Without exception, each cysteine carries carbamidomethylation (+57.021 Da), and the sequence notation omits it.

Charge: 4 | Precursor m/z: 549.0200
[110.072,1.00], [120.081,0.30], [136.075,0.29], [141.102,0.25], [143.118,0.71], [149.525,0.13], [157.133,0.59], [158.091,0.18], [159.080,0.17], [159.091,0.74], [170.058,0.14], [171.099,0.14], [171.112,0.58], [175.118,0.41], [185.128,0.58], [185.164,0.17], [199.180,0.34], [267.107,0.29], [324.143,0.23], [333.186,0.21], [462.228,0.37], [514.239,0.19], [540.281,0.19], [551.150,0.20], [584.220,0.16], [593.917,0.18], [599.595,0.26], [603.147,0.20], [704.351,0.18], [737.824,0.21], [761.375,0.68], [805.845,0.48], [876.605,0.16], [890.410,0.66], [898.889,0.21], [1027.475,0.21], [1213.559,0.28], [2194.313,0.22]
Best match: VAILWHEMWHEGLEEASR [almost certain, 99%]
PTMs: none; Explained intensity: 72%; Cleavages seen: 11 of 17; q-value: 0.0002; From protein: Serine/threonine-protein kinase mTOR (MTOR, P42345); Residues: 2019-2036; Species: Homo sapiens
Matched peaks: imm H (110.072), imm W (159.091), a(2) (143.118), y(7) (761.375), y(8) (890.410), internal-AI-CO (157.133), b(2) (171.112), internal-AI (185.128), y(13)^2+ (805.845), y(1) (175.118), y(4) (462.228), internal-HE (267.107), y(10) (1213.559), y(14)^3+ (599.595), internal-WH (324.143), y(3) (333.186), y(14)^2+ (898.889), y(9) (1027.475), y(9)^2+ (514.239), y(6) (704.351), y(1)-NH3 (158.091)

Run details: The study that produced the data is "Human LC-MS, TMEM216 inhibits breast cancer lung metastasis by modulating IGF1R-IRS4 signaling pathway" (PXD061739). Sample organism: Homo sapiens. Anti-Flag affinity purification from Flag-TMEM216 293FT cell extracts, SDS-PAGE with Coomassie staining, band excision, trypsin digestion, nanoLC-MS/MS on Q Exactive, MASCOT search. Sample details: strain: 293FT; material: cells; genotype: Flag-TMEM216 expression; treatment: Flag pull-down, bait TMEM216; extract: anti-Flag affinity eluate, SDS-PAGE gel band. The digesting enzyme was trypsin. The spectra come from Q Exactive, and fragmentation was by HCD.